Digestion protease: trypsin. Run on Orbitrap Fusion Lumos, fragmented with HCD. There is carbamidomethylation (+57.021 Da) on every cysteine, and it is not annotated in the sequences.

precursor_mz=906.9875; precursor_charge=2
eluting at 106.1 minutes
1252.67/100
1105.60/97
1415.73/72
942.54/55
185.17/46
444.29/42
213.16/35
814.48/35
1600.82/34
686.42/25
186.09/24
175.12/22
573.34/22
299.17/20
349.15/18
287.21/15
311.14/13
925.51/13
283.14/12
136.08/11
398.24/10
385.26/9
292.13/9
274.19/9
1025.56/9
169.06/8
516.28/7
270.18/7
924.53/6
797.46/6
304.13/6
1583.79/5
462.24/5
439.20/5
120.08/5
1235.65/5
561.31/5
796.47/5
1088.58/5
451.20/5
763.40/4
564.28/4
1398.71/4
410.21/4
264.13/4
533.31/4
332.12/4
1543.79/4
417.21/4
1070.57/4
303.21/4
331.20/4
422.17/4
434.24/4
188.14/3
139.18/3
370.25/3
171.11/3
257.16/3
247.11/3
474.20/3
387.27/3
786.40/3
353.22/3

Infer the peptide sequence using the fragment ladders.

Neutral precursor mass: 1811.960 Da, from m/z 906.9875 at charge 2+.

y ions, from the C-terminus, starting at water plus a proton (19.018):
y1 175.12: +156.10 = R
y2 274.19: +99.07 = V
y3 387.27: +113.08 = L/I
y4 444.29: +57.02 = G
y5 573.34: +129.05 = E
y6 686.42: +113.08 = L/I
y7 814.48: +128.06 = Q
y8 942.54: +128.06 = Q
y9 1105.60: +163.06 = Y
y10 1252.67: +147.07 = F
y11 1415.73: +163.06 = Y
y12 1543.79: +128.06 = Q
y13 1600.82: +57.03 = G
Step from the last y ion to MH+: 212.15 = maybe L/I + V; order not shown

b ions, from the N-terminus, starting at a proton (1.007):
b2 213.16: +212.15 = maybe L/I + V; order not shown
b3 270.18: +57.02 = G
b4 398.24: +128.06 = Q
b5 561.31: +163.07 = Y

That gives <212.15>GQYFYQQLEGLVR; these steps do not settle the rest. Mass does not tell L from I, so L stands for either.

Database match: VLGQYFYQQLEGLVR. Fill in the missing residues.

212.15 Da is VL, whose residues add up to 212.152.
Total: 1811.957 Da calculated, 1811.960 Da from the precursor.

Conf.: 99%
Annotated peaks: 1252.67 = y10 | 1105.60 = y9 | 1415.73 = y11 | 942.54 = y8 | 185.17 = a2 | 444.29 = y4 | 213.16 = b2 | 814.48 = y7 | 1600.82 = y13 | 686.42 = y6 | 186.09 = internal-GQ | 175.12 = y1 | 573.34 = y5 | 299.17 = internal-LGQ | 349.15 = internal-GQY | 311.14 = internal-YF | 925.51 = y8-NH3 | 283.14 = internal-YF-CO | 136.08 = Y immonium | 398.24 = b4 | 292.13 = internal-QY | 274.19 = y2 | 270.18 = b3 | 924.53 = y8-H2O | 797.46 = y7-NH3 | 1583.79 = y13-NH3 | 462.24 = internal-LGQY | 439.20 = internal-QYF | 120.08 = F immonium | 1235.65 = y10-NH3 | 561.31 = b5 | 796.47 = y7-H2O | 1088.58 = y9-NH3 | 763.40 = y12-H2O++ | 1398.71 = y11-NH3 | 264.13 = internal-QY-CO | 1543.79 = y12 | 370.25 = y3-NH3 | 171.11 = internal-LG | 257.16 = y2-NH3 | 474.20 = internal-YFY | 387.27 = y3